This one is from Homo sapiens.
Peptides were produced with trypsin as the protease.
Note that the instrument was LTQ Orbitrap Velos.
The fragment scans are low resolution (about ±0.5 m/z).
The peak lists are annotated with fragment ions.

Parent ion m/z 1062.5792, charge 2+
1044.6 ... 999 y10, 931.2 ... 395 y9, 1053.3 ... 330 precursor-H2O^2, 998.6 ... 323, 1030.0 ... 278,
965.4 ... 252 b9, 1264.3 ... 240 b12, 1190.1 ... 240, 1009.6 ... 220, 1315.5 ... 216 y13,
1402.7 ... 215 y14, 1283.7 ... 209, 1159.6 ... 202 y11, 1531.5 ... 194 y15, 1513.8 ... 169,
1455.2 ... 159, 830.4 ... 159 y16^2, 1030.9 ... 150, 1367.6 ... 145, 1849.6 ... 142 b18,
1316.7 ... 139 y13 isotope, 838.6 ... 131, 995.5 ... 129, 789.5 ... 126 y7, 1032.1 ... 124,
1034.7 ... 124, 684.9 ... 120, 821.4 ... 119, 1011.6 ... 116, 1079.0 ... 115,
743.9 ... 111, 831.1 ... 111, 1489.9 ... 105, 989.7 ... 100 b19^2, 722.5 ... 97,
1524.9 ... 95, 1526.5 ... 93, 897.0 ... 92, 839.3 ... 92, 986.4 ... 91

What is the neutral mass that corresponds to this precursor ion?
2123.144 Da, where the mass equals 2 times (m/z − 1.00728).

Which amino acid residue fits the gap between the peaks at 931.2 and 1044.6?
Observed difference: 113.4. Matching residue: leucine or isoleucine (L/I). Residue mass: 113.1.

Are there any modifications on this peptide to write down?
Negative.

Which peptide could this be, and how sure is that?
SLTYKESGVDIAAGNMLVKK
Assignment confidence: 99%

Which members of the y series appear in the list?
y7, y9, y10, y11, y13, y14, y15 and y16.

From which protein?
Trifunctional purine biosynthetic protein adenosine-3 (GART, P22102), residues 434 to 453.

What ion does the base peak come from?
The signal at m/z 1044.6 is annotated y10: the last 10 residues (IAAGNMLVKK), charge 1+.